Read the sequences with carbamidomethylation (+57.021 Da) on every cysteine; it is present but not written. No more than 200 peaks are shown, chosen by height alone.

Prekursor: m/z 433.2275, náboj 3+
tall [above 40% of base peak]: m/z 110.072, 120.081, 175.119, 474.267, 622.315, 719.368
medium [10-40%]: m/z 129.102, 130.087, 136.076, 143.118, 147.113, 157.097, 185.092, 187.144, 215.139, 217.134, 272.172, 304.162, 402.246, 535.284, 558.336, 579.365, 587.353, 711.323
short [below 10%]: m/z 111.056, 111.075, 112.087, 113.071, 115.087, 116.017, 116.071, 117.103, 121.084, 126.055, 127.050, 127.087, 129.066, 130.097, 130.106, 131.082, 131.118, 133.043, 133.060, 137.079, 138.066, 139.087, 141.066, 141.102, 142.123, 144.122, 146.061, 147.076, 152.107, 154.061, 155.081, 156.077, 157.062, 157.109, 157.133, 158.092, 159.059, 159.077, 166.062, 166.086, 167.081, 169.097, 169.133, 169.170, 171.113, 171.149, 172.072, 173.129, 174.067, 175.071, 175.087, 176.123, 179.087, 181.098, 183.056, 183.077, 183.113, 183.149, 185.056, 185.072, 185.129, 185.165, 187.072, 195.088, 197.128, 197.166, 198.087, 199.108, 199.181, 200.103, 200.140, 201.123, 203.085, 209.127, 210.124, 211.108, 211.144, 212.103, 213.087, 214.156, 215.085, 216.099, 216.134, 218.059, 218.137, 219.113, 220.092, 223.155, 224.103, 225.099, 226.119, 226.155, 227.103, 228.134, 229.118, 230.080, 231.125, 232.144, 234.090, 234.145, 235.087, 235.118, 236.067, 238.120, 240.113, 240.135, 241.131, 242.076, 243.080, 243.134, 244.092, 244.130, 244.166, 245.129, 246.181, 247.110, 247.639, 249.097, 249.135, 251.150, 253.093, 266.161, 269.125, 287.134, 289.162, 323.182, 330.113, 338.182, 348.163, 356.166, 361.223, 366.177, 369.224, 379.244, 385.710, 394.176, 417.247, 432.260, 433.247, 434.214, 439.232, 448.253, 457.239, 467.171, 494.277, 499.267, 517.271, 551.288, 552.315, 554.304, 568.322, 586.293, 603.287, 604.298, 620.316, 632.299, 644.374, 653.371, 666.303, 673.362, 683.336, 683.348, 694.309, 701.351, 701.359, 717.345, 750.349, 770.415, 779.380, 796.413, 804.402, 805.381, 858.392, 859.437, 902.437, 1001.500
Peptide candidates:
1. KHIDCGLGLER: 0.99
Modifications: only the fixed ones; Chemical formula: C54H92N18O17S; Monoisotopic mass: 1296.6609 Da; Intensity explained: 24%; Observed mass: 1296.661 Da; Residues the ladder does not order: K1-H2
Matched peaks: 110.072 [imm(H)], 111.075 [imm(H) 13C], 112.087 [imm(R-NH3)], 133.043 [imm(C(cam))], 157.109 [y1-H2O], 158.092 [y1-NH3], 175.119 [y1], 176.123 [y1 13C], 209.127 [y3++], 228.134 [int GLG], 247.639 [b4++], 249.135 [b2-NH3], 266.161 [b2], 287.134 [y2-NH3], 304.162 [y2], 356.166 [b6++], 366.177 [int HID], 379.244 [b3], 417.247 [y3], 457.239 [y4-NH3], 474.267 [y4], 494.277 [b4], 587.353 [y5], 644.374 [y6], 711.323 [b6], 804.402 [y7]

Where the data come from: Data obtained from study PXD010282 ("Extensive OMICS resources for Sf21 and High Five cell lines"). The study's record names Spodoptera frugiperda and Trichoplusia ni. Experimental condition: strain: Sf21; material: cells; extract: tryptic peptides, high pH reversed-phase prefractionated; method: MaxQuant Andromeda peak list, HCD FTMS. The protein sample was treated with trypsin for digestion. These are deconvoluted peaks, so an ion of higher charge, the precursor included, can appear at its 1+ m/z.